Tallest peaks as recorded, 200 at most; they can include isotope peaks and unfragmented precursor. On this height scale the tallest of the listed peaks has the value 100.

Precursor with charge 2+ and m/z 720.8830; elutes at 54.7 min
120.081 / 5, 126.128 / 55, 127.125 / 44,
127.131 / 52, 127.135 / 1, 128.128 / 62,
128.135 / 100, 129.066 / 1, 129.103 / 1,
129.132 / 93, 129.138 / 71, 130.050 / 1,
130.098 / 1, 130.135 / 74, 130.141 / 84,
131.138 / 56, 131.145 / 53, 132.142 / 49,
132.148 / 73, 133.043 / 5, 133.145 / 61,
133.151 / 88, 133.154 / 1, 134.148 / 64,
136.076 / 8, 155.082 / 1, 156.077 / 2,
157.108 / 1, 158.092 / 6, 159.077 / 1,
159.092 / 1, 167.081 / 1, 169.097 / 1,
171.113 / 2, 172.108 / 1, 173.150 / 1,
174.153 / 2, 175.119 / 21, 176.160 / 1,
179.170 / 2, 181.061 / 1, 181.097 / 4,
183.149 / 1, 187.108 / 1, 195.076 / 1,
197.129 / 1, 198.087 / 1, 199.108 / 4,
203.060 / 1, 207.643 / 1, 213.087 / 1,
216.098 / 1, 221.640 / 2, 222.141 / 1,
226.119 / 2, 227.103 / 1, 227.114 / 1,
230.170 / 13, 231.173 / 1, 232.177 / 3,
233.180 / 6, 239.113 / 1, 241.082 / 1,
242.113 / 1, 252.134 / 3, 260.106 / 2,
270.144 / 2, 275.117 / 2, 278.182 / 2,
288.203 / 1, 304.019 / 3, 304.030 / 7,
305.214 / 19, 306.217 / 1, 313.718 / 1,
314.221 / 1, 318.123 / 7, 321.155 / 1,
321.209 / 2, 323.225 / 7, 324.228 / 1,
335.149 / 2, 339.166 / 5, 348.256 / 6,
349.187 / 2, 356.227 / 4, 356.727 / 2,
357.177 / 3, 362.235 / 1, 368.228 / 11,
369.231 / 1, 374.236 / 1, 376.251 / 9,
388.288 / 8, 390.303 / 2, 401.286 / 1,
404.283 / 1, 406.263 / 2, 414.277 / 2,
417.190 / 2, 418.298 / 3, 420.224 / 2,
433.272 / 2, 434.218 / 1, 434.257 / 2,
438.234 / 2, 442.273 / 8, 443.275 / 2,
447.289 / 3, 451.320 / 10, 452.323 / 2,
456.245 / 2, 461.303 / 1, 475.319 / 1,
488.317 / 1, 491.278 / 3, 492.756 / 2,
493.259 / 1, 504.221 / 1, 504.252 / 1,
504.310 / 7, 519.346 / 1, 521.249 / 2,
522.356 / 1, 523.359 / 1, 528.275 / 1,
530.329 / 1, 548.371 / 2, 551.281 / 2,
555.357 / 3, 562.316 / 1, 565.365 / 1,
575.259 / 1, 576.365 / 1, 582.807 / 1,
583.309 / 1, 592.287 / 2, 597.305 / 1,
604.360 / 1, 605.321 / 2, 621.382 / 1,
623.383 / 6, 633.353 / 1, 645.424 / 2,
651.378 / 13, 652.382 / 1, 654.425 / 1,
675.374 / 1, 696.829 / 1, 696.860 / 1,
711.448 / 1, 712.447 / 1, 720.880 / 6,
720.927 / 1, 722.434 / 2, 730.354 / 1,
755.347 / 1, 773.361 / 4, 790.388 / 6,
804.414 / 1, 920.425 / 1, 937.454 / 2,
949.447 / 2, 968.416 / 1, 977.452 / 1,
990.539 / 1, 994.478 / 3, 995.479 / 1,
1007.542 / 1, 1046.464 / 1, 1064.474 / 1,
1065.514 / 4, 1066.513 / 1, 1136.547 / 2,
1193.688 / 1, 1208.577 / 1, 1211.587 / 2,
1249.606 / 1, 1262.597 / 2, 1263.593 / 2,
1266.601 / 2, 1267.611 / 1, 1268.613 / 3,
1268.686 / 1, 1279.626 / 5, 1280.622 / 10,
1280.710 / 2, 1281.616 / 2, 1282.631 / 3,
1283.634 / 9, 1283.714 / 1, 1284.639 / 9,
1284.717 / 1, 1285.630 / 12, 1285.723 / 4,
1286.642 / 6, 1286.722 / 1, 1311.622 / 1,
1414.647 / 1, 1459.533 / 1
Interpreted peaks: F immonium at 120.081, tag reporter at 126.128, tag reporter at 127.125, tag reporter at 127.131, tag reporter at 127.135, tag reporter at 128.128, tag reporter at 128.135, tag reporter at 129.132, tag reporter at 129.138, tag reporter at 130.135, tag reporter at 130.141, tag reporter at 131.138, tag reporter at 131.145, tag reporter at 132.142, tag reporter at 132.148, C(cam) immonium at 133.043, tag reporter at 133.145, tag reporter at 133.151, tag reporter at 133.154, tag reporter at 134.148, y1-H2O at 157.108, y1-NH3 at 158.092, y1 at 175.119, int. PTA-H2O at 252.134, int. PTA at 270.144, cleaved tag at 305.214, cleaved tag isotope at 306.217, y2-NH3 at 318.123, y2 at 335.149, a1 at 348.256, int. PTAS at 357.177, b1 at 376.251, y3-NH3 at 417.190, y3 at 434.218, b2 at 447.289, int. PTASV at 456.245, y4-NH3 at 504.221, b3 at 504.310, y4 at 521.249, y5-NH3 at 575.259, y5 at 592.287, a4 at 623.383, b4 at 651.378, b4 isotope at 652.382, precursor++ at 720.880, y7-NH3 at 773.361, y7 at 790.388, y8-NH3 at 920.425, y8 at 937.454, y9-NH3 at 977.452, y9 at 994.478, y9 isotope at 995.479, b8 at 1007.542, y10 at 1065.514, y10 isotope at 1066.513
Suggested sequence: [TMTpro]-AAGFPTASVC[Carbamidomethyl]R
Match confidence: near certain
Other contenders: none close
Modifications: a TMTpro tag on the N-terminus and carbamidomethylation on C10
Calculated mass: 1439.7516 Da
Neutral mass: 1439.751 Da
Residues the ladder does not order: P5-T6

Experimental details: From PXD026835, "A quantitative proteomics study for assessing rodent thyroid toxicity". Species sampled: Rattus norvegicus. Recorded for this sample: strain: Wistar (RjHan:WI), male; material: liver; fraction: 2. Protease: trypsin. Mass spectrometer: Q Exactive HF. Fragmentation method: HCD.